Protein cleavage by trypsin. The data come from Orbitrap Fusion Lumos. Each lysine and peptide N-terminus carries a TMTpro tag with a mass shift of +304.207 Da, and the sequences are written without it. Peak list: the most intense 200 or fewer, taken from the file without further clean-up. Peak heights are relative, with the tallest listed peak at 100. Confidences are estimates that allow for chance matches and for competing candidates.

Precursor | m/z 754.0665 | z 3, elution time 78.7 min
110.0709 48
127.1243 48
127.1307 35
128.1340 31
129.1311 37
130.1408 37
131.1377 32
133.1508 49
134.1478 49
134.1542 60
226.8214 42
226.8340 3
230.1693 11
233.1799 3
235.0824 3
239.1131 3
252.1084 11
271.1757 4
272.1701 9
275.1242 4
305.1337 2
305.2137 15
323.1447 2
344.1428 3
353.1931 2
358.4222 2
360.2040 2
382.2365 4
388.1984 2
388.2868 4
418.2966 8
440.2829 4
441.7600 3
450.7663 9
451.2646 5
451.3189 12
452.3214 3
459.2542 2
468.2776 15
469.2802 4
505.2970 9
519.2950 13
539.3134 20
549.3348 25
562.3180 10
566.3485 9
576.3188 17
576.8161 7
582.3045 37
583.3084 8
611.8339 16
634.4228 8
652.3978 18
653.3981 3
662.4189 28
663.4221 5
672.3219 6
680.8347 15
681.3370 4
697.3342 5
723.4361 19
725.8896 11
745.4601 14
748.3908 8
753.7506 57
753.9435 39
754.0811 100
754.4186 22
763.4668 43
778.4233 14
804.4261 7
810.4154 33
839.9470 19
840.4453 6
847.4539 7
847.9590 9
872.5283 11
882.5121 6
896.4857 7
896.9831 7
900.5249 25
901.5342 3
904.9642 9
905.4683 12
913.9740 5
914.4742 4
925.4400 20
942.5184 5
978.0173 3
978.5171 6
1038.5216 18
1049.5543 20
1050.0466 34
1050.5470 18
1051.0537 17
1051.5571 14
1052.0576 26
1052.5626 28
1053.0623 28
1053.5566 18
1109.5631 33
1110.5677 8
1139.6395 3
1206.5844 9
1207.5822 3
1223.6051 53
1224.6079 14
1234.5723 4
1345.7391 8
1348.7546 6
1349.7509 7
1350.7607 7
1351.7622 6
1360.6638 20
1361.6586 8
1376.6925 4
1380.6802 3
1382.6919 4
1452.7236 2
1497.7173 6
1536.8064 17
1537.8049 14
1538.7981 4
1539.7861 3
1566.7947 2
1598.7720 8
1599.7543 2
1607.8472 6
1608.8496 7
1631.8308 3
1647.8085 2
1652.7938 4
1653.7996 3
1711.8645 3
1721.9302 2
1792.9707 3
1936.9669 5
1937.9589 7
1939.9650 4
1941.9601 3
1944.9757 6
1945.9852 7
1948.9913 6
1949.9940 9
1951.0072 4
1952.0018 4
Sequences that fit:
#1 PFITHHNALDLDMYLR: 99%
Mods: only the fixed ones
Formula: C97[13C]7H159N25[15N]2O27S
Monoisotopic mass: 2259.1795 Da
Mass error: -0.8 ppm
Intensity explained: 54%
Backbone bonds with an ion: 12 of 15
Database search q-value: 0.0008
Neutral mass: 2259.178 Da
What each peak is: 582.3045 (y4+), 697.3342 (y5+), 810.4154 (y6+), 925.4400 (y7+), 1038.5216 (y8+), 1109.5631 (y9+), 1223.6051 (y10+), 1360.6638 (y11+), 680.8347 (y11++), 1497.7173 (y12+), 1598.7720 (y13+), 1711.8645 (y14+), 549.3348 (b2+), 662.4189 (b3+), 763.4668 (b4+), 900.5249 (b5+), 450.7663 (b5++), 519.2950 (b6++), 576.3188 (b7++), 611.8339 (b8++), 725.8896 (b10++), 839.9470 (b12++), 905.4683 (b13++), 271.1757 (y2-NH3+), 1206.5844 (y10-NH3+), 672.3219 (y11-NH3++), 745.4601 (b4-H2O+), 882.5121 (b5-H2O+), 441.7600 (b5-H2O++), 634.4228 (a3+), 872.5283 (a5+), 748.3908 (prec-NH3+++), 239.1131 (int TH), 252.1084 (int HN), 275.1242 (int HH), 323.1447 (int HNA), 344.1428 (int DLD), 110.0709 (H immonium), 305.2137 (cleaved tag), 127.1243 (tag reporter), 127.1307 (tag reporter), 128.1340 (tag reporter), 129.1311 (tag reporter), 130.1408 (tag reporter), 131.1377 (tag reporter), 133.1508 (tag reporter), 134.1478 (tag reporter), 134.1542 (tag reporter), 451.2646 (b5++ 13C), 576.8161 (b7++ 13C), 583.3084 (y4+ 13C), 663.4221 (b3+ 13C), 681.3370 (y11++ 13C), 840.4453 (b12++ 13C), 901.5342 (b5+ 13C), 1110.5677 (y9+ 13C), 1207.5822 (y10-NH3+ 13C), 1224.6079 (y10+ 13C), 1361.6586 (y11+ 13C)